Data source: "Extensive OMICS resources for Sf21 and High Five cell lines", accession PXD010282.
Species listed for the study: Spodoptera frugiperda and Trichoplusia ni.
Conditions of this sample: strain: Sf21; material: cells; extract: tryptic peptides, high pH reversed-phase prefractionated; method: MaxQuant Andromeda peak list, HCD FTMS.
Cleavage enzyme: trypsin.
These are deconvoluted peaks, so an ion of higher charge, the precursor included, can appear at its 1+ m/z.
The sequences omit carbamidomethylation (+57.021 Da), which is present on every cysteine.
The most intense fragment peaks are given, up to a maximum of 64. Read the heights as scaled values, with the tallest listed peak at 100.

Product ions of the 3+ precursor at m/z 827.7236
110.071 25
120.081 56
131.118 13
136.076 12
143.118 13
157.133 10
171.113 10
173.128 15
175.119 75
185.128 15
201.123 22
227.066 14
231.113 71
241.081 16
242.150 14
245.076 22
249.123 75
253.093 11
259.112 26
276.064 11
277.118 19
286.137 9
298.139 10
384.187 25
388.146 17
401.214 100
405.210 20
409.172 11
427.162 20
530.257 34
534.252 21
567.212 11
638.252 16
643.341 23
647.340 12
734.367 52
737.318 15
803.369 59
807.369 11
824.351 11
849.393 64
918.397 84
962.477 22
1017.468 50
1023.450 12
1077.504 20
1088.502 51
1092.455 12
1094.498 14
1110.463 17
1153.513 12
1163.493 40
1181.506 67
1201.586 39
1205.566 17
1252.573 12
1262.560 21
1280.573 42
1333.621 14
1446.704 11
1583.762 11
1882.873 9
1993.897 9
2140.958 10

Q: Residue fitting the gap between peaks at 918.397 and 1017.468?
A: The gap equals 99.071 and corresponds to valine (V), which has a residue mass of 99.068.

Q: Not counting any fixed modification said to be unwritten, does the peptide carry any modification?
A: No modification to report.

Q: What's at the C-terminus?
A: Arginine, symbol R.

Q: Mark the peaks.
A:
* 175.119 = y1 +R
* 401.214 = y3 +PE
* 530.257 = y4 +E
* 643.341 = y5 +L
* 803.369 = y6 +C
* 918.397 = y7 +D
* 1017.468 = y8 +V
* 1088.502 = y9 +A
* 1201.586 = y10 +L
* 245.076 = b2 +ED
* 1110.463 = b10
* 1181.506 = b11 +A
* 1280.573 = b12 +V
* 384.187 = y3-NH3
* 734.367 = y13-H2O^2
* 227.066 = b2-H2O
* 1092.455 = b10-H2O
* 1163.493 = b11-H2O
* 1262.560 = b12-H2O
* 1153.513 = a11
* 1252.573 = a12
* 143.118 = internal VA-CO
* 157.133 = internal LA-CO
* 171.113 = internal VA
* 173.128 = internal LS-CO
* 185.128 = internal LA
* 201.123 = internal LS
* 253.093 = internal HD
* 276.064 = internal DC
* 110.071 = immonium H

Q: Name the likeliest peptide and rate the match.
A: EDLSVAEHDNAVLAVDCLEPER, probability 99%

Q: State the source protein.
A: Methylosome protein 50-like (LOC118266892, A0A9R0D0W6, Spodoptera frugiperda), residues 122 to 143 (other genes whose proteins hold it: 1).

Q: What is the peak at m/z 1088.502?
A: The ion at m/z 1088.502 is y9, corresponding to the last 9 residues (AVDCLEPER), charge 1+.

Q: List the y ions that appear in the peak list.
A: y1, y3, y4, y5, y6, y7, y8, y9 and y10.